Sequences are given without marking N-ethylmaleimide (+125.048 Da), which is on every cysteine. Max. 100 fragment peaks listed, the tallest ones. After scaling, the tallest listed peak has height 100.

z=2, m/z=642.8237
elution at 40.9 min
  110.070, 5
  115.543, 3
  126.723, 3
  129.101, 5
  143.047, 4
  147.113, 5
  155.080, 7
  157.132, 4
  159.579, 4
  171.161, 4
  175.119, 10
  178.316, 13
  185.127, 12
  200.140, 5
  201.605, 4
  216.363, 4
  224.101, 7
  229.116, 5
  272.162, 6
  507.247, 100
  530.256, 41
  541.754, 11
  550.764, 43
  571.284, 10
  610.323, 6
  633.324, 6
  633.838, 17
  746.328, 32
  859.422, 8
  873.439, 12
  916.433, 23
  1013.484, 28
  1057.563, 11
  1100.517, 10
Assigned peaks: 175.119 = y1 +R, 530.256 = y4 +PEE, 746.328 = y6 +TD, 859.422 = y7 +L, 916.433 = y8 +G, 1013.484 = y9 +P, 507.247 = y9(2+), 1100.517 = y10 +S, 550.764 = y10(2+), 185.127 = b2 +LA, 272.162 = b3 +S, 541.754 = y10-H2O(2+), 157.132 = a2, 155.080 = internal-PG
Sequences that fit: {"LASPGLTDPEER": "99%"}
Theoretical neutral mass: 1283.6357 Da
Error: -2.3 ppm
Measured neutral mass: 1283.633 Da
Residues the ladder does not order: L1-A2, T7-D8, P9-E11

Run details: The study's record names Yarrowia lipolytica and Rhodotorula toruloides. Sample conditions: strain: IFO0880; material: cells; method: label-free data-dependent acquisition, Orbitrap Fusion Lumos. Peptides were produced with trypsin as the protease. Frag. method: HCD.